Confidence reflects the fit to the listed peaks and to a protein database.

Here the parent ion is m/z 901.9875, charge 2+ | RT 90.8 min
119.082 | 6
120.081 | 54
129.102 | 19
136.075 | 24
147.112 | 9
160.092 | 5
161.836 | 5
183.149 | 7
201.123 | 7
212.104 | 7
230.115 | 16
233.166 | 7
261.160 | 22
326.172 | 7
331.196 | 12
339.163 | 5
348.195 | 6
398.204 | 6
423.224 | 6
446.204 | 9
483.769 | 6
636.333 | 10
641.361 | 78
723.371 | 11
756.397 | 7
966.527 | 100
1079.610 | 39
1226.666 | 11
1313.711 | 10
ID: LFTQSFLPLDPNVSPK 0.99
Formula: C85H131N19O24
Monoisotopic mass: 1801.9614 Da
Mass error: -0.5 ppm
Backbone bonds with an ion: 9 of 15
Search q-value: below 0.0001
Observed mass: 1801.960 Da
Residues the ladder does not order: L1-F2, T3-Q4, P8-L9, P11-V13, S14-P15
Peaks accounted for: [(966.527, "y9"), (641.361, "y6"), (120.081, "imm(F)"), (1079.610, "y10"), (261.160, "b2"), (129.102, "y1-H2O"), (230.115, "TQ internal"), (331.196, "y3"), (1226.666, "y11"), (1313.711, "y12"), (636.333, "PLDPNV internal"), (147.112, "y1"), (756.397, "y7"), (212.104, "PN internal"), (233.166, "a2"), (326.172, "PLD internal"), (483.769, "y9++"), (348.195, "SFL internal"), (398.204, "PNVS internal"), (423.224, "PLDP internal")]

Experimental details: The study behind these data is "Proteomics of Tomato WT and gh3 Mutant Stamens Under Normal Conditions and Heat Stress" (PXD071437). The sample was sourced from Solanum lycopersicum. Proteomes of tomato Micro-Tom wild type and gh3 mutant stamens are compared. Stamens from 10 mm buds were sampled under normal conditions and after 5 days of heat stress. The design tests genotype and heat effects. Recorded for this sample: strain: Micro-Tom; material: stamens from 10 mm floral buds. For digestion, trypsin was used. What were the spectra measured on? Q Exactive.